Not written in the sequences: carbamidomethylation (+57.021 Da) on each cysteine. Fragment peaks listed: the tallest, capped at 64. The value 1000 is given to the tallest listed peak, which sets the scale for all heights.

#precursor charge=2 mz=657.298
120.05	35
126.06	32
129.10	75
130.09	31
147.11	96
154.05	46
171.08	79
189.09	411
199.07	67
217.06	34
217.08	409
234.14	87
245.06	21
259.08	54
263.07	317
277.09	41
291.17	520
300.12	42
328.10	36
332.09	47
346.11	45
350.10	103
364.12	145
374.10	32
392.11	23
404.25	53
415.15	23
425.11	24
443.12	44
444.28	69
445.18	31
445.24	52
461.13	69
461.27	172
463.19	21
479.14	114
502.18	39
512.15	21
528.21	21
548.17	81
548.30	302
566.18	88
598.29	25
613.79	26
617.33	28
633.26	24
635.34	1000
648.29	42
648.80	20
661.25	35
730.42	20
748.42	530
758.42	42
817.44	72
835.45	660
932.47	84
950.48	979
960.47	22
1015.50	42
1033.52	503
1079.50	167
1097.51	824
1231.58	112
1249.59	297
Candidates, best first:
1. SEM[Oxidation]DSLSSGIGSK, firm
Modified residues: oxidation on M3
Calculated mass: 1312.5817 Da
Intensity explained: 88%
Cleavages seen: 12 of 12
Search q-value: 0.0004
Measured neutral mass: 1312.581 Da
Identified fragments: y1-H2O+ (129.10), y1-NH3+ (130.09), y1+ (147.11), a2+ (189.09), b2-H2O+ (199.07), b2+ (217.08), y2+ (234.14), int(EM[Oxidation]-H2O) (259.08), int(M[Oxidation]D) (263.07), int(EM[Oxidation]) (277.09), y3+ (291.17), b3-CH4SO+ (300.12), int(M[Oxidation]DS-H2O) (332.09), b3-H2O+ (346.11), int(M[Oxidation]DS) (350.10), b3+ (364.12), int(EM[Oxidation]D-H2O) (374.10), int(EM[Oxidation]D) (392.11), y4+ (404.25), b4-CH4SO+ (415.15), b4-H2O+ (461.13), y5+ (461.27), int(M[Oxidation]DSL) (463.19), b4+ (479.14), b5-CH4SO+ (502.18), b5-H2O+ (548.17), y6+ (548.30), b5+ (566.18), y12++ (613.79), y7-H2O+ (617.33), y7+ (635.34), p-H2O++ (648.29), b6-H2O+ (661.25), y8-H2O+ (730.42), y8+ (748.42), y9-H2O+ (817.44), y9+ (835.45), y10-H2O+ (932.47), y10+ (950.48), y11-CH4SO+ (1033.52), y11-H2O+ (1079.50), y11+ (1097.51)

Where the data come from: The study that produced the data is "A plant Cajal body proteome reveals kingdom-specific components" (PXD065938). This sample is of Nicotiana benthamiana origin. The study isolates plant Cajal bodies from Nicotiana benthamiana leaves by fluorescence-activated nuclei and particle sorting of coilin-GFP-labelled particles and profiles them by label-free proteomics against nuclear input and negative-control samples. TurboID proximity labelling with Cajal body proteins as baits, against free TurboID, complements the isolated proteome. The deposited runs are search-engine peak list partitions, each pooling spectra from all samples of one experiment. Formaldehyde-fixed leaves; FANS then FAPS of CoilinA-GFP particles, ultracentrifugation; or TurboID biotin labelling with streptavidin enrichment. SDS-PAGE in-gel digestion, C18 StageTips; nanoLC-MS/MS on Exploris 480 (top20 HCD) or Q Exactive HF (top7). Conditions of this sample: material: leaf nuclear fractions and isolated Cajal bodies; extract: fluorescence-activated sorted nuclei and particles, crosslink reversed; method: label-free, Orbitrap Exploris 480, top20 HCD; pooled peak list. The peptides come from proteins digested with trypsin. Fragments with a clear isotope pattern were recalculated as singly charged ions.